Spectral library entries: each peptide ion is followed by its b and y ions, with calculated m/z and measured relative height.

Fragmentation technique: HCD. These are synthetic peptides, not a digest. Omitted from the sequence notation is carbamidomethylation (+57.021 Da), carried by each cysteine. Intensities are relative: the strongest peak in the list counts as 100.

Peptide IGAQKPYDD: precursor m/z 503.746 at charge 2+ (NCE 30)
134.045 (11) "y1"
171.113 (39) "b2"
242.150 (11) "b3"
249.072 (14) "y2"
370.208 (6) "b4"
383.174 (2) "y6++"
418.693 (5) "y7++"
437.227 (5) "b8++"
498.303 (5) "b5"
509.188 (32) "y4"
637.283 (26) "y5"
758.420 (9) "b7"
765.341 (11) "y6"
836.378 (22) "y7"
873.446 (3) "b8"
893.400 (100) "y8"

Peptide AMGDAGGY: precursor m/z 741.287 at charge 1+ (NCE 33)
182.081 (78) "y1"
203.085 (77) "b2"
239.103 (73) "y2"
260.106 (34) "b3"
296.124 (72) "y3"
367.161 (40) "y4"
375.133 (100) "b4"
446.170 (30) "b5"
503.192 (16) "b6"
539.210 (17) "y6"

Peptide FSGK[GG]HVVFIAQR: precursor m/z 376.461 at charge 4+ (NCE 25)
175.119 (12) "y1"
187.611 (4) "y3++"
235.108 (5) "b2"
244.153 (2) "y4++"
303.178 (44) "y2"
336.167 (2) "b5++"
374.215 (100) "y3"
385.701 (6) "b6++"
435.235 (15) "b7++"
487.299 (8) "y4"
508.769 (26) "b8++"
565.311 (3) "b9++"
634.367 (5) "y5"
671.326 (3) "b5"
770.394 (5) "b6"
869.463 (20) "b7"
1016.531 (5) "b8"

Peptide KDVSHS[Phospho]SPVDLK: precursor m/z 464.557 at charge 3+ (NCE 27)
147.113 (32) "y1"
244.129 (3) "b2"
260.197 (100) "y2"
284.148 (7) "b5++"
286.176 (3) "y5++"
343.198 (3) "b3"
367.647 (4) "b6++"
375.224 (5) "y3"
430.230 (5) "b4"
459.689 (2) "b8++"
481.721 (3) "y8++"
525.237 (8) "y9++"
566.737 (45) "b10++"
571.345 (19) "y5"
574.771 (9) "y10++"
623.279 (3) "b11++"
632.284 (26) "y11++"
658.377 (9) "y6"
821.319 (2) "b7"
825.375 (5) "y7"
1017.440 (3) "b9"
1132.467 (2) "b10"